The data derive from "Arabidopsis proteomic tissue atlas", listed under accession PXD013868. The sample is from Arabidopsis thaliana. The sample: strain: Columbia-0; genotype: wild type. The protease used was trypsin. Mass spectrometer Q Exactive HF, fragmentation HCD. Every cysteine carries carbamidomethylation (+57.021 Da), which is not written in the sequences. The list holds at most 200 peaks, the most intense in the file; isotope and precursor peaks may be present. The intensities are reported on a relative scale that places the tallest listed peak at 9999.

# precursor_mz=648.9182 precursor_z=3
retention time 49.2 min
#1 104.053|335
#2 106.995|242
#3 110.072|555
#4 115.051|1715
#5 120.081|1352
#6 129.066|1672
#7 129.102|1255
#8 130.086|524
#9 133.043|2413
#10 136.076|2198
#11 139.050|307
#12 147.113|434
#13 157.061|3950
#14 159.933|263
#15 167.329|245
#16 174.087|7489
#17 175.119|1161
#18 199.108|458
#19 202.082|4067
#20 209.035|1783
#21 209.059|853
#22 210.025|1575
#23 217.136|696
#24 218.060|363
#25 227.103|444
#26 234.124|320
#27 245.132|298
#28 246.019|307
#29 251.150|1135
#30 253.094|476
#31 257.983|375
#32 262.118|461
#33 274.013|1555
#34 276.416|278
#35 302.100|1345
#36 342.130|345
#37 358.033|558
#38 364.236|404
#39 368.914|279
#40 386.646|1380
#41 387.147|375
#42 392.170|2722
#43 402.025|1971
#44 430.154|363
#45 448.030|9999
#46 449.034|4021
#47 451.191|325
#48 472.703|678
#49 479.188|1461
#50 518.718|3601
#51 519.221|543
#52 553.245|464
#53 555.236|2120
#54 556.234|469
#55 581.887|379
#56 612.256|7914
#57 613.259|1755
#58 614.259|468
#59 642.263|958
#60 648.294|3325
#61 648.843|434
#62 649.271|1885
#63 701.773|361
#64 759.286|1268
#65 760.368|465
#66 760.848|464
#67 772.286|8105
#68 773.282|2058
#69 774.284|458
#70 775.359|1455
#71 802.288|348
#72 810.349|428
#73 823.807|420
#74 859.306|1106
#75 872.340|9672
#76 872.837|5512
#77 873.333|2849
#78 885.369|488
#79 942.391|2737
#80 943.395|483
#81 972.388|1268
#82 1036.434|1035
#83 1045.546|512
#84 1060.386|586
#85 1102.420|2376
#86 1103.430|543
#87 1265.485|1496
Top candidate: NSPEDHYCGLCGYGCR (almost certain, 99%)
Modifications: only the fixed ones
Elemental formula: C78H113N25O28S3
Calculated mass: 1943.7349 Da
Precursor mass error: -1.1 ppm
Bond coverage: 13 of 15
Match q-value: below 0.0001
Peak identities:
110.07 imm H
133.04 imm C(cam)
136.08 imm Y
174.09 a2
175.12 y1
199.11 int(PE-CO)
202.08 b2
218.06 int(CG)
227.10 int(PE)
253.09 int(DH)
342.13 int(PED)
386.65 y6(2+)
387.15 y6(2+) 13C
392.17 y3
479.19 int(PEDH)
555.24 y4
612.26 y5
613.26 y5 13C
614.26 y5 13C2
701.77 y11(2+)
759.29 y12(2+)
772.29 y6
802.29 int(PEDHYC)
823.81 y13(2+)
872.34 y14(2+)
872.84 y14(2+) 13C
873.33 y14(2+) 13C2
885.37 y7
942.39 y8
943.40 y8 13C
1060.39 b9
1102.42 y9
1103.43 y9 13C
1265.49 y10